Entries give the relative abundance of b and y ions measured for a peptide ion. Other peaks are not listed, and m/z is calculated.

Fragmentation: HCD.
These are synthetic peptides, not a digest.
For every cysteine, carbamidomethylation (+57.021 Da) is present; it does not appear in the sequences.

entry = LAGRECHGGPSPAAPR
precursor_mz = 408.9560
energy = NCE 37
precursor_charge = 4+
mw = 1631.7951
Ion m/z,RA,annotation
136.589,8,y2^2
175.119,62,y1
256.153,24,y5^2
272.172,54,y2
343.209,59,y3
412.695,24,b7^2
414.246,100,y4
441.206,44,b8^2
469.717,81,b9^2
511.299,34,y5
518.243,16,b10^2
561.759,28,b11^2
824.383,13,b7
938.426,18,b9

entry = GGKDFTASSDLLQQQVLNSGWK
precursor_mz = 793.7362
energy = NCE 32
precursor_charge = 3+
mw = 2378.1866
Ion m/z,RA,annotation
147.113,100,y1
333.192,14,y2
358.172,37,b4
390.214,21,y3
477.246,57,y4
505.241,29,b5
591.289,68,y5
594.312,15,y10^2
606.288,25,b6
677.325,27,b7
704.373,98,y6
764.357,21,b8
803.441,72,y7
931.500,60,y8
966.416,64,b10
1059.558,46,y9
1079.500,41,b11
1187.617,29,y10

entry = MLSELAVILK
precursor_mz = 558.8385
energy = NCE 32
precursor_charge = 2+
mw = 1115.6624
Ion m/z,RA,annotation
147.113,8,y1
245.132,27,b2
260.197,9,y2
332.164,4,b3
373.281,14,y3
461.206,2,b4
472.349,7,y4
543.386,14,y5
656.471,17,y6
744.396,2,b7
785.513,13,y7
872.545,100,y8
985.629,17,y9

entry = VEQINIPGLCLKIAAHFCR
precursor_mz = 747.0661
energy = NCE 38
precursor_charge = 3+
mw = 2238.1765
Ion m/z,RA,annotation
175.119,19,y1
229.118,42,b2
310.142,2,y4^2
335.150,5,y2
357.177,43,b3
470.261,3,b4
482.218,14,y3
558.311,3,y9^2
584.304,2,b5
619.277,23,y4
638.326,11,y10^2
690.314,25,y5
694.868,2,y11^2
723.379,9,y12^2
761.351,59,y6
771.905,100,y13^2
794.441,2,b7
828.447,12,y14^2
874.435,61,y7
885.469,3,y15^2
1002.530,41,y8
1115.614,17,y9
1275.645,17,y10
1445.750,5,y12
1542.803,22,y13

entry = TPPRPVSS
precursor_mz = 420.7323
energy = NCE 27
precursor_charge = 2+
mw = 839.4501
Ion m/z,RA,annotation
193.082,4,y2
199.108,15,b2
226.634,1,b4^2
296.160,1,b3
321.682,4,y6^2
324.695,1,b6^2
368.211,1,b7^2
370.208,40,y7^2
389.203,1,y4
452.262,1,b4
545.304,2,y5
642.357,100,y6
648.383,3,b6
735.415,2,b7
739.410,6,y7

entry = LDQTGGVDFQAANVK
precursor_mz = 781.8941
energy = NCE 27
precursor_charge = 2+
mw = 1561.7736
Ion m/z,RA,annotation
147.113,9,y1
229.118,15,b2
246.181,8,y2
357.177,29,b3
360.224,18,y3
431.261,20,y4
458.225,21,b4
502.298,24,y5
515.246,6,b5
553.285,1,y11^2
572.267,4,b6
603.809,4,y12^2
630.357,16,y6
667.839,16,y13^2
671.336,8,b7
725.352,3,y14^2
777.425,30,y7
786.363,4,b8
892.452,74,y8
933.431,2,b9
991.521,17,y9
1048.542,42,y10
1061.490,3,b10
1105.564,100,y11
1132.527,2,b11
1203.564,2,b12
1206.611,70,y12
1317.607,8,b13
1334.670,2,y13
1416.675,3,b14
1449.697,3,y14

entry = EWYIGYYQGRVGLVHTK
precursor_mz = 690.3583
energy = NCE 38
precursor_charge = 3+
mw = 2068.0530
Ion m/z,RA,annotation
147.113,30,y1
248.160,90,y2
316.129,100,b2
385.219,63,y3
479.193,11,b3
484.288,15,y4
547.825,4,y10^2
629.357,18,y11^2
654.393,10,y6
710.888,4,y12^2
739.399,69,y13^2
753.462,4,y7
795.941,24,y14^2
877.473,6,y15^2
1257.706,18,y11
1477.791,15,y13

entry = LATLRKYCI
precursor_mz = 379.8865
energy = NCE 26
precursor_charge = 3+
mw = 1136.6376
Ion m/z,RA,annotation
132.102,13,y1
185.128,4,b2
292.133,8,y2
426.742,3,y6^2
477.266,37,y7^2
503.779,13,b8^2
512.784,100,y8^2
739.392,4,y5
852.476,3,y6

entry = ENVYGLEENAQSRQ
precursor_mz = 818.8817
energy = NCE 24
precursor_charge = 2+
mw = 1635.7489
Ion m/z,RA,annotation
147.076,9,y1
244.093,84,b2
303.178,15,y2
343.161,100,b3
390.210,42,y3
481.220,1,y8^2
506.225,16,b4
518.268,26,y4
537.762,1,y9^2
563.246,11,b5
566.273,3,y10^2
589.305,23,y5
647.805,31,y11^2
676.330,17,b6
697.339,13,y12^2
703.348,30,y6
745.847,5,b13^2
754.360,1,y13^2
805.373,9,b7
832.391,47,y7
934.415,4,b8
961.433,73,y8
1048.458,2,b9
1074.517,22,y9
1119.495,5,b10
1131.539,95,y10
1247.554,4,b11
1294.602,68,y11
1334.586,1,b12
1393.671,7,y12
1490.687,2,b13

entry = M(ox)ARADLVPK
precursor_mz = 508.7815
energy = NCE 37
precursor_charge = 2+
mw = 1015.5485
Ion m/z,RA,annotation
147.113,25,y1
219.080,1,b2
244.166,100,y2
281.126,3,b5^2
337.668,1,b6^2
343.234,1,y3
375.181,1,b3
435.264,1,y8^2
446.218,1,b4
456.318,1,y4
561.245,41,b5
642.382,1,y6
674.329,51,b6
773.397,31,b7

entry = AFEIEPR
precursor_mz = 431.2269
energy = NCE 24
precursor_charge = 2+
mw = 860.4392
Ion m/z,RA,annotation
175.119,1,y1
219.113,38,b2
257.653,1,y4^2
272.172,28,y2
322.174,1,y5^2
348.155,11,b3
395.708,10,y6^2
401.214,13,y3
461.239,1,b4
514.298,43,y4
590.282,1,b5
643.341,100,y5
790.409,3,y6

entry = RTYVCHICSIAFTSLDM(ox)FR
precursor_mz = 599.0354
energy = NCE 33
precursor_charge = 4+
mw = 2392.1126
Ion m/z,RA,annotation
175.119,16,y1
322.187,8,y2
349.171,6,y5^2
409.192,11,b6^2
443.210,4,y7^2
465.734,11,b7^2
469.223,12,y3
537.259,3,b13^3
545.750,25,b8^2
584.250,54,y4
589.266,56,b9^2
645.808,26,b10^2
652.321,5,y11^2
680.318,9,b5
681.326,100,b11^2
697.334,26,y5
754.860,10,b12^2
784.366,34,y6
817.377,12,b6
885.413,13,y7
930.461,9,b7
1361.645,3,b11

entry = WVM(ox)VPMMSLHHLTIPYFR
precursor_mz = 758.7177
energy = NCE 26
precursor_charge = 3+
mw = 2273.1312
Ion m/z,RA,annotation
175.119,4,y1
286.155,16,b2
433.190,30,b3
523.793,3,y8^2
532.259,11,b4
582.303,13,y4
592.322,3,y9^2
692.380,4,y11^2
695.388,3,y5
757.900,1,y12^2
796.435,6,y6
823.421,4,y13^2
871.947,100,y14^2
909.519,5,y7
921.481,26,y15^2
994.999,54,y16^2
1044.533,9,y17^2
1046.578,6,y8
1183.637,2,y9

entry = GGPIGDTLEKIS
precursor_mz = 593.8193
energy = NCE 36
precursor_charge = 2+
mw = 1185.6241
Ion m/z,RA,annotation
106.050,4,y1
115.050,4,b2
212.103,100,b3
219.134,11,y2
325.187,11,b4
347.229,38,y3
382.208,5,b5
476.271,14,y4
497.235,5,b6
536.798,5,y10^2
565.309,1,y11^2
589.356,4,y5
598.283,4,b7
690.403,7,y6
711.367,6,b8
805.430,4,y7
840.410,7,b9
862.452,36,y8
968.505,3,b10
975.536,9,y9
1081.589,2,b11